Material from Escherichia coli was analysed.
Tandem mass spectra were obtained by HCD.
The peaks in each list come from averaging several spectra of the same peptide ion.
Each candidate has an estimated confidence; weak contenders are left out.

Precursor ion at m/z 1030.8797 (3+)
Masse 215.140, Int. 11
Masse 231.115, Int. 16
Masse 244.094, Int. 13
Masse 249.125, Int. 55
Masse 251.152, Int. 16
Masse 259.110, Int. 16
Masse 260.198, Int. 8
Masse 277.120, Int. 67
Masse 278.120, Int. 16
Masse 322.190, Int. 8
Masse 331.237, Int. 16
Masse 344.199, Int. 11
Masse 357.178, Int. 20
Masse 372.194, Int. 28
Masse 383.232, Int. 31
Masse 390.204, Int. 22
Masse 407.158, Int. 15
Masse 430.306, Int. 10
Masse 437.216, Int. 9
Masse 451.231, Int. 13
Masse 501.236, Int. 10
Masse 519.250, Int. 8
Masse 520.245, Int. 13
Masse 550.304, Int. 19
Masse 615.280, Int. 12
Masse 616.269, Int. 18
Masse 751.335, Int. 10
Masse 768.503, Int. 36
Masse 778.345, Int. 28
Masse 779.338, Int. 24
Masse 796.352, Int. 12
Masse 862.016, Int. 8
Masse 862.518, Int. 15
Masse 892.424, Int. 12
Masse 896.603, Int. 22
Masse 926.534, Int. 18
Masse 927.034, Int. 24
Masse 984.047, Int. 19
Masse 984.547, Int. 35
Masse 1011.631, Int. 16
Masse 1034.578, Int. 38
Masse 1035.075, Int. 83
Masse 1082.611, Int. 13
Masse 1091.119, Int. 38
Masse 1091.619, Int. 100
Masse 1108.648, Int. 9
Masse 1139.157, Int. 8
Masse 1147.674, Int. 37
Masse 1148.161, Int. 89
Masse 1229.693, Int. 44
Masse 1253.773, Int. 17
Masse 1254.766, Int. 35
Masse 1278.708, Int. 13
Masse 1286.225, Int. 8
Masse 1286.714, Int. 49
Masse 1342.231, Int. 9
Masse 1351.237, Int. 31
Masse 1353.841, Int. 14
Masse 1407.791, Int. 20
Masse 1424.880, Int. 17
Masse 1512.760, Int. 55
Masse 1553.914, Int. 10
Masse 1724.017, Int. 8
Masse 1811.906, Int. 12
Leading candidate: EFLENYLLTDEGLEAVN[+0.9840]KDKPLGAVALK, 99%
Molecular formula: C140H224N32O46 | Bonds covered: 20 of 27 | Residues whose order the peaks leave open: E1-F2, G12-L13, N17-K18, P21-A24, L27-K28
Marked peaks: 1091.619 = y21++; 1148.161 = y22++; 1035.075 = y20++; 277.120 = b2; 249.125 = a2; 1286.714 = y24++; 1229.693 = y23++; 768.503 = y8; 1254.766 = y12; 984.547 = y19++; 1351.237 = y25++; 778.345 = b6-H2O; 372.194 = b3-H2O; 927.034 = y18++; 779.338 = b6-NH3; 390.204 = b3; 896.603 = y9; 357.178 = internal LEN; 1407.791 = y26++; 616.269 = b5-NH3; 1424.880 = y14; 331.237 = y3; 278.120 = internal NY; 259.110 = b2-H2O; 1011.631 = y10; 862.518 = y17++; 407.158 = internal ENY; 1353.841 = y13; 520.245 = internal LENY; 1082.611 = y21-H2O++; 244.094 = internal EN; 796.352 = b6; 892.424 = b7-NH3; 615.280 = b5-H2O; 215.140 = internal LT; 1553.914 = y15; 430.306 = y4; 501.236 = b4-H2O; 1342.231 = y25-H2O++; 1139.157 = y22-H2O++; 519.250 = b4; 1724.017 = y17; 260.198 = y2